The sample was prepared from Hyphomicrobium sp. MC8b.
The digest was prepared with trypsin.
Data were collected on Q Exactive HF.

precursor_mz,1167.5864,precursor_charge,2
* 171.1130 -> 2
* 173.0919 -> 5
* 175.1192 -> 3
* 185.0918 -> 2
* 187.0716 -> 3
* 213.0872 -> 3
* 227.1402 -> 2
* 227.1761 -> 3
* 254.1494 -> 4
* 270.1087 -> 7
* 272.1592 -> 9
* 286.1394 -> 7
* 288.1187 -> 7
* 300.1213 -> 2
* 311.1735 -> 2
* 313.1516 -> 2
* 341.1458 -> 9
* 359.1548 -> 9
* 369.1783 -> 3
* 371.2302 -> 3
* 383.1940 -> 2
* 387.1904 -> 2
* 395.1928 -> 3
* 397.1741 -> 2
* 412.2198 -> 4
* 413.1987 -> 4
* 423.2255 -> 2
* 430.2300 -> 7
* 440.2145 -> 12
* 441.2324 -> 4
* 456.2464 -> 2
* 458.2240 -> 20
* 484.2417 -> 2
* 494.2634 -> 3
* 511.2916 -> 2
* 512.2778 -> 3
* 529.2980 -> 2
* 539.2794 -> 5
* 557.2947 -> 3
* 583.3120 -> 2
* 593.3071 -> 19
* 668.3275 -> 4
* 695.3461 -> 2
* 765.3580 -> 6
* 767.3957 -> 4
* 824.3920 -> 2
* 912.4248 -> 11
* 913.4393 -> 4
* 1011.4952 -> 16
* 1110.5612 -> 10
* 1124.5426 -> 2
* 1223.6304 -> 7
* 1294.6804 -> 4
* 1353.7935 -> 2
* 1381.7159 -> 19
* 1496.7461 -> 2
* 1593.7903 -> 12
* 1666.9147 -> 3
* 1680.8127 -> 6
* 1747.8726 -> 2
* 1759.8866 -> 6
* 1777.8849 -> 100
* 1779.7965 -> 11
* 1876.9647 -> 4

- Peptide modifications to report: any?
  No, none to report.

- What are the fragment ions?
  175.1192 is y1, 593.3071 is y5, 765.3580 is y7, 912.4248 is y8, 1011.4952 is y9, 1110.5612 is y10, 1223.6304 is y11, 1294.6804 is y12, 1381.7159 is y13, 1496.7461 is y14, 1593.7903 is y15, 1680.8127 is y16, 1777.8849 is y17, 1876.9647 is y18, 286.1394 is b3, 387.1904 is b4, 458.2240 is b5, 557.2947 is b6, 1759.8866 is y17-H2O, 369.1783 is b4-H2O, 440.2145 is b5-H2O, 539.2794 is b6-H2O, 430.2300 is a5, 529.2980 is a6, 171.1130 is int AV, 173.0919 is int TA, 185.0918 is int PS, 187.0716 is int GE, 213.0872 is int PD, 254.1494 is int TAV-H2O, 270.1087 is int GET-H2O, 272.1592 is int TAV, 288.1187 is int GET, 300.1213 is int SPD, 359.1548 is int GETA, 371.2302 is int SALV, 397.1741 is int PSPD, 484.2417 is int PDSAL, 583.3120 is int PDSALV

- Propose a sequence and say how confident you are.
  VGETAVPSPDSALVVFGDMSSLR (99%)

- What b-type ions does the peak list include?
  b3, b4, b5 and b6.

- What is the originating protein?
  Secretion protein HlyD (HYPDE_38138, N0B6R3, Hyphomicrobium denitrificans), residues 245 to 267.

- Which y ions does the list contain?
  y1, y5, y7, y8, y9, y10, y11, y12, y13, y14, y15, y16, y17 and y18.